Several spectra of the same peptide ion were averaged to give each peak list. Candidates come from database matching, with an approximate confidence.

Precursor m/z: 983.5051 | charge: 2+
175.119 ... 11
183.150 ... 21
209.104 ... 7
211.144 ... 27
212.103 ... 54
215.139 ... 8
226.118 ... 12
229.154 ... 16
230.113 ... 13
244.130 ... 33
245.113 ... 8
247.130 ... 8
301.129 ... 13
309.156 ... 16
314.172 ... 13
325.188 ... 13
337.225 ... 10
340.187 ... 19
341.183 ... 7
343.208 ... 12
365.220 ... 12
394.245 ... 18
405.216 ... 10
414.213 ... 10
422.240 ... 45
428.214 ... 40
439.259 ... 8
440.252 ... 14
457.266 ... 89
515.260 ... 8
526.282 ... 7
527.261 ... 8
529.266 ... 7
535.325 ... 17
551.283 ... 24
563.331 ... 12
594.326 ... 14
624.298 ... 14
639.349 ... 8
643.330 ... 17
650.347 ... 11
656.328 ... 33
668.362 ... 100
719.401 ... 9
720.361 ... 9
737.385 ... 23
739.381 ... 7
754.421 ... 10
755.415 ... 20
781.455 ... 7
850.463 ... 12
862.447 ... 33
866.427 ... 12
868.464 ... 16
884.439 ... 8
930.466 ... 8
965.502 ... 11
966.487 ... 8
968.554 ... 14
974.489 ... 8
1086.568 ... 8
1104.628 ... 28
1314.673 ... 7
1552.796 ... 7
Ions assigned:
175.119  y1
301.129  b2
414.213  b3
968.554  y8
974.489  precursor-H2O++
1552.796  y14
Possible sequences:
  YHISGPLDDPQINEVLR (prob. 90%)
Mods: none
Elemental formula: C87H136N24O28
Calculated mass: 1964.9956 Da
Share of listed intensity explained: 6%
Source protein: Intermembrane phospholipid transporter YhdP (yhdP, P46474)
Protein's organism: Escherichia coli

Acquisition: Source species: Escherichia coli. Frag. method: HCD.